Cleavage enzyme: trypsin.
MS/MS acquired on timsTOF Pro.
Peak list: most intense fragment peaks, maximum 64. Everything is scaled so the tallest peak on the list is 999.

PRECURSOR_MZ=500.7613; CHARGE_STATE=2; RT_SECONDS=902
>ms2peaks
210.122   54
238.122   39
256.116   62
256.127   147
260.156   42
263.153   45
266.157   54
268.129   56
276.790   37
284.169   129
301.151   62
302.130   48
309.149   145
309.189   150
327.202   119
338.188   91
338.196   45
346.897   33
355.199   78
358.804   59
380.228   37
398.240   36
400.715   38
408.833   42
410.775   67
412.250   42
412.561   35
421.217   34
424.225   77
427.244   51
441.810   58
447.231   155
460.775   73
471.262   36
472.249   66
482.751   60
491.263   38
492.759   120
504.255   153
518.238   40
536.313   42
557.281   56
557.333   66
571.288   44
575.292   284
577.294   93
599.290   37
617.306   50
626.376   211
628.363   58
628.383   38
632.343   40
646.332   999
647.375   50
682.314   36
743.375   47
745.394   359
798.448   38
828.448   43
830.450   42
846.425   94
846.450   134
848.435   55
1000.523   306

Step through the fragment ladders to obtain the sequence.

In neutral form, the 2+ precursor at m/z 500.7613 has a mass of 999.508 Da.

We read the y series from the C-terminus, starting from water plus a proton (19.018):
y2 284.169: +265.151 = perhaps H + K (order unknown)
y3 447.231: +163.062 = Y
y4 504.255: +57.024 = G
y5 575.292: +71.037 = A
y6 646.332: +71.040 = A
y7 745.394: +99.062 = V
y8 846.450: +101.056 = T
Delta (MH+ - last y): 154.07 = perhaps G + P (order unknown)

b ladder (N-terminus first), start = proton (1.007):
b(n) 256.127: +255.120 = a stretch of undetermined residues
b(n) 355.199: +99.072 = V

These steps get as far as [gap 154.07]TVAAGY[gap 265.151], leaving the gaps open.

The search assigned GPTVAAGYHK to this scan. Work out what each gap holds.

GP accounts for the 154.07 gap (calc. 154.074).
HK accounts for the 265.151 gap (calc. 265.154).
Peptide mass: 999.514 Da (calculated).

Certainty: near certain, 99%
Annotated peaks:
  238.122 b3-H2O
  256.127 b3
  284.169 y2
  327.202 a4
  355.199 b4
  447.231 y3
  472.249 y9++
  504.255 y4
  575.292 y5
  646.332 y6
  745.394 y7
  828.448 y8-H2O
  846.450 y8